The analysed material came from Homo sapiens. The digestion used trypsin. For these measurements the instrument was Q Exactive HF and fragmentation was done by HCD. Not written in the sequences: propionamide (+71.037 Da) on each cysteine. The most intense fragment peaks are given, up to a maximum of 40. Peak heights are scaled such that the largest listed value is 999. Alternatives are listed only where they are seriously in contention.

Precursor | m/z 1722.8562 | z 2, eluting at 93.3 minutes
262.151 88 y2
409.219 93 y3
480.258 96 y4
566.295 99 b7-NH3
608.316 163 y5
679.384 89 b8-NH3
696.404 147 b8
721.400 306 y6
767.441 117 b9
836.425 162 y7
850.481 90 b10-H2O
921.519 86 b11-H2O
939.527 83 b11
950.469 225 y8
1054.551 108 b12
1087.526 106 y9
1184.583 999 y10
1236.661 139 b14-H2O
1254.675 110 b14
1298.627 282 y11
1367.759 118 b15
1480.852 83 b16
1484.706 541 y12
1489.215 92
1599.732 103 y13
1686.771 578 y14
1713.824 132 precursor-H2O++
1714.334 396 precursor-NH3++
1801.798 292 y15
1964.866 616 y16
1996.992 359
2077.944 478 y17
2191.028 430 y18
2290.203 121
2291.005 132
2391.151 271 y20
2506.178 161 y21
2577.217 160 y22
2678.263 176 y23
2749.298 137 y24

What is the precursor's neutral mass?
M = (m/z − 1.00728) × 2 = 3443.698 Da.

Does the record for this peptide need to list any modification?
No, there is none to report.

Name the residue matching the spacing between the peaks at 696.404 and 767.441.
Observed difference: 71.037. Matching residue: alanine (A). Residue mass: 71.037.

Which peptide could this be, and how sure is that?
AGGLGINLATADTVIIYDSDWNPHNDIQAFSR - 0.99